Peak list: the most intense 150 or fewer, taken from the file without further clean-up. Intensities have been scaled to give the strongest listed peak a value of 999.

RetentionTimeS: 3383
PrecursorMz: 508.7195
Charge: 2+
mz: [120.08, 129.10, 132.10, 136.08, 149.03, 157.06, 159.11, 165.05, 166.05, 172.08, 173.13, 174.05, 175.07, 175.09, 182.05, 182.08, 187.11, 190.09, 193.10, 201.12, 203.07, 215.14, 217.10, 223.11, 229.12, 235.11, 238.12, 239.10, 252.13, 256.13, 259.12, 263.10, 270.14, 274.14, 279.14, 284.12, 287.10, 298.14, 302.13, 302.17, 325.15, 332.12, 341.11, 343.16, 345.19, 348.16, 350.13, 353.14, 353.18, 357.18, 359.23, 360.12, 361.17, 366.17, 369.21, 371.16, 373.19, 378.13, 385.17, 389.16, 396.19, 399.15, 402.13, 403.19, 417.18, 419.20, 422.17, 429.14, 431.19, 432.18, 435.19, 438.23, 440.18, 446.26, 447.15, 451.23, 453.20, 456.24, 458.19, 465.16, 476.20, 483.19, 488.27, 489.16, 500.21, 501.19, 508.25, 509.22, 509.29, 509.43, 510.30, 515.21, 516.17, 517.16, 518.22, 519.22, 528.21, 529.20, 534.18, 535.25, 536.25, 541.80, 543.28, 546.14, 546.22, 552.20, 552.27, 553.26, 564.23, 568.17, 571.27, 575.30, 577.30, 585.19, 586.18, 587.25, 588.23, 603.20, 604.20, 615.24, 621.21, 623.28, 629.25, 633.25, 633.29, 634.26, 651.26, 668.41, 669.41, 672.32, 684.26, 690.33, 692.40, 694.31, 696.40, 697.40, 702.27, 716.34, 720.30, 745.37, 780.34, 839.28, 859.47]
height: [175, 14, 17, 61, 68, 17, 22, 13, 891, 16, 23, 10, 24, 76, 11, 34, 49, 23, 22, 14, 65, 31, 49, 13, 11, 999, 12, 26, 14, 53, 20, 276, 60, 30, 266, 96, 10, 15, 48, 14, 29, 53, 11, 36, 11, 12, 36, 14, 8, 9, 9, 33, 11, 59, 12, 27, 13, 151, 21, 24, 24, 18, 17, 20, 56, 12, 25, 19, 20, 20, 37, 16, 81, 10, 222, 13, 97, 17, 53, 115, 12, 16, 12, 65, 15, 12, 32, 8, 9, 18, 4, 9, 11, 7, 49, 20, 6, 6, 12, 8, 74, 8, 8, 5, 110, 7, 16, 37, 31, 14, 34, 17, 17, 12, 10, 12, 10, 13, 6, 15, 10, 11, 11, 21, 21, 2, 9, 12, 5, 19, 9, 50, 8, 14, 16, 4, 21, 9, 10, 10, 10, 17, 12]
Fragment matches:
ion	m/z
internal SS-H2O	157.06
internal SV-CO	159.11
y1	166.05
internal SI-CO	173.13
internal SS	175.07
internal SV	187.11
internal SI	201.12
internal DS	203.07
y2-CH4SO	215.14
a2	235.11
internal SVS-H2O	256.13
b2	263.10
internal SVS	274.14
y2	279.14
internal DSV-H2O	284.12
internal DSV	302.13
y3-CH4SO	302.17
y3-H2O	348.16
a3	350.13
b3-H2O	360.12
internal SVSS	361.17
y3	366.17
b3	378.13
y4-H2O	435.19
b4-H2O	447.15
y4	453.20
b4	465.16
y5-CH4SO	488.27
b5-H2O	546.22
y5	552.27
b5	564.23
y6-CH4SO	575.30
b6-H2O	633.25
b6-H2O isotope	634.26
b6	651.26
y7-CH4SO	690.33
Ranked matches:
1) DFDSVSSIM[+15.9949], 0.99
Modified residues: oxidation on M9 | Order not shown by the fragments: D1-F2

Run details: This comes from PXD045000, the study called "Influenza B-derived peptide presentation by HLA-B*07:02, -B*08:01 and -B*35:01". Sample species: Homo sapiens. Recorded for this sample: strain: C1R.B*35:01; material: B-lymphoblastoid cells; genotype: transfected with HLA-B*35:01; treatment: uninfected; extract: HLA class I peptides immunopurified with W6/32 antibody; fraction: pool 3. Protease digestion: not performed. Measurements were performed with Q Exactive as the instrument.